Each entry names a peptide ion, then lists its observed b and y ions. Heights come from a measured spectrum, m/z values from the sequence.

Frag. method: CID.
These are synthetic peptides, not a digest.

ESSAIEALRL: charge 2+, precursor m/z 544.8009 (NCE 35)
479.254, int 100 b9^2+
601.367, int 65 y5
472.324, int 31 y4
488.235, int 29 b5
288.203, int 28 y2
480.280, int 21 y9^2+
714.451, int 19 y6
401.287, int 14 y3
957.500, int 14 b9
801.399, int 8 b8
436.764, int 6 y8^2+
872.520, int 6 y8
785.488, int 4 y7
357.729, int 3 y6^2+
617.278, int 3 b6
217.082, int 2 b2
301.187, int 2 y5^2+
375.151, int 2 b4
688.315, int 2 b7
304.114, int 1 b3

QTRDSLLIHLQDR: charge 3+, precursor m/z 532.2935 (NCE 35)
668.347, int 100 y5
334.677, int 79 y5^2+
927.526, int 57 b8
814.442, int 56 b7
418.204, int 48 y3
710.881, int 48 b12^2+
701.358, int 38 b6
175.119, int 26 y1
391.219, int 26 y6^2+
589.338, int 23 b10^2+
781.432, int 23 y6
501.242, int 18 b4
504.303, int 15 y8^2+
653.367, int 15 b11^2+
447.761, int 13 y7^2+
251.124, int 11 b4^2+
547.819, int 11 y9^2+
683.383, int 10 y11^2+
407.725, int 8 b7^2+
605.333, int 8 y10^2+
464.267, int 7 b8^2+
588.274, int 7 b5
290.146, int 5 y2
351.182, int 5 b6^2+
386.215, int 3 b3
531.289, int 3 y4
733.907, int 3 y12^2+
894.516, int 3 y7

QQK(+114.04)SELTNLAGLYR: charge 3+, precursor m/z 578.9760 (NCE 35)
508.288, int 100 y4
614.320, int 20 b10^2+
692.409, int 17 y6
338.182, int 13 y2
451.266, int 13 y3
806.452, int 13 y7
454.253, int 8 y8^2+
465.238, int 7 b7^2+
739.902, int 7 y12^2+
803.931, int 7 y13^2+
522.259, int 6 b8^2+
642.831, int 5 b11^2+
699.373, int 4 b12^2+
828.421, int 4 b6
907.500, int 4 y8
175.119, int 3 y1
403.730, int 3 y7^2+
414.714, int 3 b6^2+
510.795, int 3 y9^2+
579.325, int 3 y5
929.469, int 3 b7
257.124, int 2 b2
499.262, int 2 b3
618.833, int 2 y11^2+
346.708, int 1 y6^2+
715.337, int 1 b5

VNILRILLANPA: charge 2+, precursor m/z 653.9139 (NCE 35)
609.390, int 100 b11^2+
1006.677, int 92 b9
1120.720, int 87 b10
822.556, int 78 b7
935.640, int 58 b8
485.272, int 45 y5
596.388, int 44 b5
301.151, int 38 y3
560.864, int 28 b10^2+
372.188, int 17 y4
187.108, int 14 y2
598.356, int 12 y6
547.358, int 8 y10^2+
709.472, int 8 b6
604.380, int 7 y11^2+
503.842, int 6 b9^2+
468.324, int 4 b8^2+
327.203, int 3 b3
440.287, int 3 b4
711.440, int 3 y7
867.541, int 3 y8
355.240, int 2 b6^2+
411.782, int 2 b7^2+
980.625, int 1 y9
1093.709, int 1 y10

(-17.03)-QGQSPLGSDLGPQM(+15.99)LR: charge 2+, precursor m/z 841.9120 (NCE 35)
717.371, int 100 y6
650.340, int 86 y12^2+
1089.536, int 50 y10
966.453, int 39 b10
660.350, int 36 y5
693.856, int 32 y13^2+
594.288, int 23 b6
945.482, int 22 y8
651.310, int 19 b7
1023.474, int 19 b11
830.455, int 15 y7
1032.514, int 15 y9
738.342, int 12 b8
853.369, int 9 b9
435.238, int 8 y3
481.204, int 8 b5
1395.621, int 8 b14
1299.673, int 7 y12
1508.705, int 6 b15
288.203, int 5 y2
601.814, int 5 y11^2+
384.151, int 4 b4
757.885, int 4 y14^2+
786.396, int 4 y15^2+
563.297, int 3 y4
1202.620, int 3 y11
1248.585, int 3 b13

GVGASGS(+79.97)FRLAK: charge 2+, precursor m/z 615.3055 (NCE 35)
537.261, int 100 y10^2+
945.455, int 45 y8
1083.498, int 42 b11
586.795, int 33 y11^2+
634.404, int 28 y5
487.335, int 24 y4
858.423, int 21 y7
801.402, int 19 y6
285.156, int 18 b4
508.750, int 16 y9^2+
473.231, int 15 y8^2+
1012.461, int 13 b10
218.150, int 12 y2
331.234, int 11 y3
899.377, int 11 b9
1073.514, int 11 y10
372.188, int 10 b5
429.209, int 10 b6
214.119, int 6 b3
542.253, int 6 b11^2+
450.192, int 5 b9^2+
401.205, int 4 y6^2+
429.715, int 4 y7^2+
596.208, int 4 b7
743.276, int 4 b8
506.734, int 2 b10^2+
1016.492, int 2 y9

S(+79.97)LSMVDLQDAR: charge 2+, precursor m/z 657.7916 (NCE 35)
717.353, int 100 y6
816.421, int 50 y7
598.231, int 40 b5
489.242, int 26 y4
947.461, int 23 y8
368.122, int 18 b3
602.326, int 18 y5
1034.494, int 17 y9
361.183, int 15 y3
246.156, int 13 y2
499.162, int 13 b4
281.090, int 11 b2
1069.427, int 7 b9
517.750, int 5 y9^2+
954.400, int 5 b8
713.258, int 2 b6
826.342, int 2 b7
1140.464, int 2 b10
359.180, int 1 y6^2+
474.234, int 1 y8^2+
574.292, int 1 y10^2+

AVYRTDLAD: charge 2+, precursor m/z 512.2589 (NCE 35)
445.740, int 100 b8^2+
819.436, int 50 b7
890.473, int 41 b8
853.405, int 37 y7
205.082, int 15 y2
410.222, int 15 b7^2+
490.277, int 13 b4
706.352, int 8 b6
171.113, int 6 b2
427.206, int 5 y7^2+
591.325, int 4 b5
690.342, int 4 y6
318.166, int 3 y3
476.740, int 3 y8^2+
534.241, int 3 y5
433.193, int 2 y4
353.680, int 1 b6^2+

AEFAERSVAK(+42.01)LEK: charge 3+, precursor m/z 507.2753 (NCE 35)
660.370, int 100 y11^2+
586.835, int 14 y10^2+
630.382, int 12 y5
201.087, int 10 b2
445.722, int 7 b8^2+
551.317, int 4 y9^2+
348.155, int 2 b3
724.891, int 2 y12^2+
816.483, int 2 y7
352.672, int 1 b6^2+
396.188, int 1 b7^2+
419.193, int 1 b4
486.795, int 1 y8^2+
559.345, int 1 y4
566.293, int 1 b10^2+
687.357, int 1 b12^2+

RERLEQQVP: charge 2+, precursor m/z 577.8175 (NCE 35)
520.286, int 100 b8^2+
471.256, int 84 y4
555.336, int 69 b4
684.379, int 11 b5
869.484, int 11 y7
286.151, int 7 b2
406.722, int 7 b6^2+
342.693, int 5 b5^2+
442.252, int 3 b3
499.767, int 3 y8^2+
998.527, int 3 y8

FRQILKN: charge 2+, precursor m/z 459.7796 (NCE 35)
658.404, int 100 b5
786.498, int 22 b6
545.319, int 18 b4
393.753, int 12 b6^2+
261.156, int 10 y2
374.240, int 5 y3
432.235, int 4 b3
244.166, int 3 y4^2+
304.177, int 3 b2
133.061, int 2 y1
615.382, int 2 y5
386.245, int 1 y6^2+

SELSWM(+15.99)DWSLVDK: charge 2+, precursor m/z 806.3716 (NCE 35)
698.334, int 100 y11^2+
1282.577, int 81 y10
1009.466, int 74 y8
1195.545, int 54 y9
561.324, int 47 y5
862.430, int 46 y7
747.404, int 30 y6
1350.604, int 24 b11
598.276, int 22 y9^2+
361.208, int 20 y3
262.140, int 19 y2
750.313, int 18 b6
474.292, int 16 y4
641.792, int 15 y10^2+
1051.419, int 13 b8
865.340, int 12 b7
1251.535, int 12 b10
1395.661, int 11 y11
1465.630, int 11 b12
330.166, int 10 b3
762.856, int 9 y12^2+
1138.451, int 9 b9
417.198, int 8 b4
603.277, int 7 b5